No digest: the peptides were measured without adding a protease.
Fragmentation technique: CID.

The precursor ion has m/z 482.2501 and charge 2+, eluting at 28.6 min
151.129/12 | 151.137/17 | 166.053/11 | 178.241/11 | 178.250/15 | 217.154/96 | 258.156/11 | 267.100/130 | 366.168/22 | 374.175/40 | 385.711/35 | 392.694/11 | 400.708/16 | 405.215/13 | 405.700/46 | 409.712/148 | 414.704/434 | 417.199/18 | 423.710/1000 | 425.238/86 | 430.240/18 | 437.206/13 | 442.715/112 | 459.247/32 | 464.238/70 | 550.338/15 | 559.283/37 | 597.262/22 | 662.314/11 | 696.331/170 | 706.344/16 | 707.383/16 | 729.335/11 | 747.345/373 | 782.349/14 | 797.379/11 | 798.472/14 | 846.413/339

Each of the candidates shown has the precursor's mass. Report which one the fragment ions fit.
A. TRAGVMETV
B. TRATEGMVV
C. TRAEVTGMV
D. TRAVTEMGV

B.

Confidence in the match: 0.99
Matched peaks:
y2 217.15
b2 258.16
b7^2 374.18
y4 405.22
b8-H2O^2 414.70
b8^2 423.71
b4 430.24
b5 559.28
y7 706.34
b7-H2O 729.34
b7 747.35
b8 846.41
Probably co-isolated: NADPQAVTM[+15.9949], 2+, precursor 481.72. Ions: y1 166.05, y2 267.10, y3 366.17, y4 437.21, b6 597.26, y6 662.31, b7 696.33, b8 797.38